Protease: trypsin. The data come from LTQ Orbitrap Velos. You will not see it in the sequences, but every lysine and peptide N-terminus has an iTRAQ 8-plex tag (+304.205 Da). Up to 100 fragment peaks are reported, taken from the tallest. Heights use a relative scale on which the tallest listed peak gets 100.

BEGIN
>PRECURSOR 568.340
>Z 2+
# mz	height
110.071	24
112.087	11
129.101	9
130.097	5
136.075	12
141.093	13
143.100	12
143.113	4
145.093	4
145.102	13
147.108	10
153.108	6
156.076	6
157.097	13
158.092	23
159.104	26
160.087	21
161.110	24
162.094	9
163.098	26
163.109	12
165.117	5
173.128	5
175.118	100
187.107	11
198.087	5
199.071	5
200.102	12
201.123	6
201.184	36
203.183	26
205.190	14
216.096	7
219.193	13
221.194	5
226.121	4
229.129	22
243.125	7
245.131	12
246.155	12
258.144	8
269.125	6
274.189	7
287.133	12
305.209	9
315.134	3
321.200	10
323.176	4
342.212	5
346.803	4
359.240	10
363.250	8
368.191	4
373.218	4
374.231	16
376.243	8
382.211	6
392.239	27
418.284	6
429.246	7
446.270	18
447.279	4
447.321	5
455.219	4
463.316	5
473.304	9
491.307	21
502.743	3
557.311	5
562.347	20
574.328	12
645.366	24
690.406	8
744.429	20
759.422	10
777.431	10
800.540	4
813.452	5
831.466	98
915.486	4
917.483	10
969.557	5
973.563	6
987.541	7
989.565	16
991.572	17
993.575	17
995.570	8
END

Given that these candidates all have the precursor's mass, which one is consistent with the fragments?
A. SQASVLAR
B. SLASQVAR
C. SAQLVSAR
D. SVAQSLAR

D, i.e. SVAQSLAR. How many b and y ions does each candidate match? 6 for A, 4 for B, 4 for C and 12 for D.

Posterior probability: 99%
Fragment ions: 175.118 = y1, 392.239 = b1, 645.366 = y6, 158.092 = y1-NH3, 229.129 = y2-NH3, 491.307 = b2, 562.347 = b3, 744.429 = y7, 446.270 = y4, 287.133 = internal-AQS, 246.155 = y2, 574.328 = y5, 112.087 = imm. R-NH3, 759.422 = b5-H2O, 359.240 = y3, 777.431 = b5, 305.209 = tag ion, 473.304 = b2-H2O, 690.406 = b4, 429.246 = y4-NH3, 269.125 = internal-AQS-H2O, 342.212 = y3-NH3, 463.316 = a2